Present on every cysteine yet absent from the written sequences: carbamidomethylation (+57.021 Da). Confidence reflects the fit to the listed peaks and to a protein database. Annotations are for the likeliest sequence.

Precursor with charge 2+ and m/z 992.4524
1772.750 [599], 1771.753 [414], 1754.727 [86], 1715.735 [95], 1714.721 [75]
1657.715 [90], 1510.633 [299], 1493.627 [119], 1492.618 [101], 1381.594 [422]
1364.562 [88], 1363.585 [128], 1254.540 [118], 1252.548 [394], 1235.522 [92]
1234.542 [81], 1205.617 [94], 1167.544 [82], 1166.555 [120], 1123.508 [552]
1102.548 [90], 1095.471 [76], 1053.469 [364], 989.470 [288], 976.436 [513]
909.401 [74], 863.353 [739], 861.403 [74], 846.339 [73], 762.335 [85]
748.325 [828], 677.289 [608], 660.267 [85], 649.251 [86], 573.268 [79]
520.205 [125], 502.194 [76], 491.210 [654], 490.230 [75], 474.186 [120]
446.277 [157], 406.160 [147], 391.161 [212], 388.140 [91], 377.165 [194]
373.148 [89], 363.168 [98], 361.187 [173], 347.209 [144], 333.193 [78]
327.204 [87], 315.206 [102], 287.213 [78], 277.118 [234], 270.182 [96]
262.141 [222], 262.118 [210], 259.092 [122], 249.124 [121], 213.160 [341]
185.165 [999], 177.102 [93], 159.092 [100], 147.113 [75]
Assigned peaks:
mz,ion
147.113,y1
159.092,Imm-W
185.165,a2
213.160,b2
249.124,int(FE-CO)
259.092,int(EE)
262.118,int(GGF)
262.141,y2
270.182,b3
277.118,int(FE)
327.204,b4
373.148,int(DAW)
377.165,y3
391.161,int(GGFE)
406.160,int(FEE)
474.186,y4-NH3
491.210,y4
660.267,y5-NH3
677.289,y5
748.325,y6
861.403,b8
863.353,y7
976.436,y8
1123.508,y9
1234.542,y10-H2O
1235.522,y10-NH3
1252.548,y10
1363.585,y11-H2O
1364.562,y11-NH3
1381.594,y11
1492.618,y12-H2O
1493.627,y12-H2O M+1
1510.633,y12
1657.715,y13
1714.721,y14
1715.735,y14 M+1
1754.727,y15-NH3
1771.753,y15
1772.750,y15 M+1
Rank 1: VIGGFEEEFLDAWNDDK (very strong, 99%)
Chemical formula: C90H126N20O31; Mass error: +0.2 ppm; Share of listed intensity explained: 78%; Bonds covered: 15 of 16; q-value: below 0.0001; Protein: PLD phosphodiesterase domain-containing protein (Bd3603, Q6MHE6); Organism: Bdellovibrio bacteriovorus; Neutral mass: 1982.890 Da

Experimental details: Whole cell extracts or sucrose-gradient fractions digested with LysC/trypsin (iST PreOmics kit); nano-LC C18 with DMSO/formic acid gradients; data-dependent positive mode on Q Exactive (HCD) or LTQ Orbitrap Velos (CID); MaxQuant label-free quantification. The proteins had been digested by trypsin. Precursor fragmentation: HCD.